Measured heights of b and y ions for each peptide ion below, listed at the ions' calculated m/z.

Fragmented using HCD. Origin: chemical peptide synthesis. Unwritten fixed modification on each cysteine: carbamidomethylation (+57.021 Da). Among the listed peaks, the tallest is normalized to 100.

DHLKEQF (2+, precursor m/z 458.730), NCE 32
[166.086,30.0%] <y1>
[253.093,100.0%] <b2>
[294.145,6.0%] <y2>
[312.161,3.0%] <b5^2>
[366.177,38.0%] <b3>
[376.190,5.0%] <b6^2>
[401.216,15.0%] <y6^2>
[423.187,2.0%] <y3>
[494.272,4.0%] <b4>
[551.282,14.0%] <y4>
[623.315,9.0%] <b5>
[664.366,21.0%] <y5>
[751.373,5.0%] <b6>

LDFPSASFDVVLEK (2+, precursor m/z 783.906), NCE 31
[147.113,9.0%] <y1>
[229.118,47.0%] <b2>
[276.155,10.0%] <y2>
[376.187,9.0%] <b3>
[389.239,20.0%] <y3>
[473.239,2.0%] <b4>
[488.308,16.0%] <y4>
[596.316,100.0%] <y11^2>
[631.309,1.0%] <b6>
[669.851,28.0%] <y12^2>
[702.403,11.0%] <y6>
[718.341,1.0%] <b7>
[849.472,16.0%] <y7>
[936.504,35.0%] <y8>
[1007.541,32.0%] <y9>
[1094.573,54.0%] <y10>
[1191.626,69.0%] <y11>
[1338.694,4.0%] <y12>
[1453.721,2.0%] <y13>

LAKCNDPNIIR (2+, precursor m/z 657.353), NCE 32
[175.119,15.0%] <y1>
[185.128,6.0%] <b2>
[288.203,7.0%] <y2>
[313.223,5.0%] <b3>
[401.287,2.0%] <y3>
[473.254,12.0%] <b4>
[501.245,2.0%] <y8^2>
[515.330,2.0%] <y4>
[565.293,60.0%] <y9^2>
[587.297,2.0%] <b5>
[600.811,26.0%] <y10^2>
[612.383,100.0%] <y5>
[702.324,15.0%] <b6>
[727.410,8.0%] <y6>
[841.453,24.0%] <y7>
[913.420,1.0%] <b8>
[1001.483,62.0%] <y8>
[1026.504,1.0%] <b9>
[1129.578,8.0%] <y9>
[1200.615,1.0%] <y10>

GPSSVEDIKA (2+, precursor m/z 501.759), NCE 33
[155.081,75.0%] <b2>
[218.150,96.0%] <y2>
[242.114,37.0%] <b3>
[329.146,7.0%] <b4>
[331.234,60.0%] <y3>
[446.261,26.0%] <y4>
[457.235,11.0%] <b9^2>
[473.248,30.0%] <y9^2>
[575.304,53.0%] <y5>
[672.284,8.0%] <b7>
[674.372,42.0%] <y6>
[761.404,58.0%] <y7>
[848.436,100.0%] <y8>